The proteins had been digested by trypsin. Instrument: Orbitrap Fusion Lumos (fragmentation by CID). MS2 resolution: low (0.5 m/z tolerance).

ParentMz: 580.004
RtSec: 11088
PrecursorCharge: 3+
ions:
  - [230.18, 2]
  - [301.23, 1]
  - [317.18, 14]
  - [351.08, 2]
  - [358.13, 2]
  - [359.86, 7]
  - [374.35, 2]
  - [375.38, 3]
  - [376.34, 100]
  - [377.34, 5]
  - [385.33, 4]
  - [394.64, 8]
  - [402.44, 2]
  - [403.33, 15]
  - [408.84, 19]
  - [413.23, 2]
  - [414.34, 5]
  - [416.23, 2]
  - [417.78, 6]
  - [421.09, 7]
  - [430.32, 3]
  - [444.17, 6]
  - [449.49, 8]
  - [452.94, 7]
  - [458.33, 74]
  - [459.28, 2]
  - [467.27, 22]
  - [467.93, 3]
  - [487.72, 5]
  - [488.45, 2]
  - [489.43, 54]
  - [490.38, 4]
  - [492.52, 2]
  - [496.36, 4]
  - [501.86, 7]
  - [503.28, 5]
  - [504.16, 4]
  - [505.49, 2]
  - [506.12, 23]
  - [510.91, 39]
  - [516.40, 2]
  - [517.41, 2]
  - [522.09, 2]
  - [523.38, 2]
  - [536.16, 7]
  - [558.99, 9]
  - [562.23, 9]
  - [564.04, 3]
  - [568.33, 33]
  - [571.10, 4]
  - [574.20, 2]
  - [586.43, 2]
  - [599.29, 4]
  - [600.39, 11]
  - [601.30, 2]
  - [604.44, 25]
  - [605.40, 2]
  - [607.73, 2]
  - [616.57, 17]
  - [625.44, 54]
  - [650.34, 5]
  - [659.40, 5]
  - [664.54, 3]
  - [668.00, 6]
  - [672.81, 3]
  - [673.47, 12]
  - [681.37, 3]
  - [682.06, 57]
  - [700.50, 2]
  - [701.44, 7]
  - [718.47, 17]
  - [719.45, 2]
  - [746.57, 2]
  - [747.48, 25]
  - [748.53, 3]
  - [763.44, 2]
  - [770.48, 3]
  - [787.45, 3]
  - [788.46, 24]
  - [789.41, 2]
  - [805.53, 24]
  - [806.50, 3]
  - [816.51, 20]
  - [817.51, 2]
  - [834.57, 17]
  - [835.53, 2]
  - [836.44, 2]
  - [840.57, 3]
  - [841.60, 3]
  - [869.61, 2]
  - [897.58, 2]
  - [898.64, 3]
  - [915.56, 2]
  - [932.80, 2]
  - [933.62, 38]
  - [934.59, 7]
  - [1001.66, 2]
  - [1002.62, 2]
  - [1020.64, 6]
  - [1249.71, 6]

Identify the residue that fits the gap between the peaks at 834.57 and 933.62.
The distance between the peaks is 99.05, which fits the residue mass of valine (V), 99.07.

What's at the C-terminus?
Lysine, written K.

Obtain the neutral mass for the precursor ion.
The neutral mass is 1736.990 Da, from (m/z − 1.00728) × 3.

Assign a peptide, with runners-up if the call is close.
[+229.1629]-ALWFSVSNDLK[+229.1629]
Estimated confidence: almost certain

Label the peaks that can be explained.
376.34 → y1
489.43 → y2
604.44 → y3
718.47 → y4
805.53 → y5
403.33 → y5++
452.94 → y6++
496.36 → y7++
301.23 → b1
414.34 → b2
600.39 → b3
747.48 → b4
834.57 → b5
417.78 → b5++
933.62 → b6
467.27 → b6++
1020.64 → b7
510.91 → b7++
1249.71 → b9
625.44 → b9++
682.06 → b10++
700.50 → y4-H2O
701.44 → y4-NH3
788.46 → y5-NH3
816.51 → b5-H2O
408.84 → b5-H2O++
915.56 → b6-H2O
458.33 → b6-H2O++
1002.62 → b7-H2O
558.99 → b8-H2O++
616.57 → b9-H2O++
377.34 → y1 iso1
490.38 → y2 iso1
601.30 → b3 iso1
605.40 → y3 iso1
719.45 → y4 iso1
748.53 → b4 iso1
789.41 → y5-NH3 iso1
806.50 → y5 iso1
817.51 → b5-H2O iso1
835.53 → b5 iso1
934.59 → b6 iso1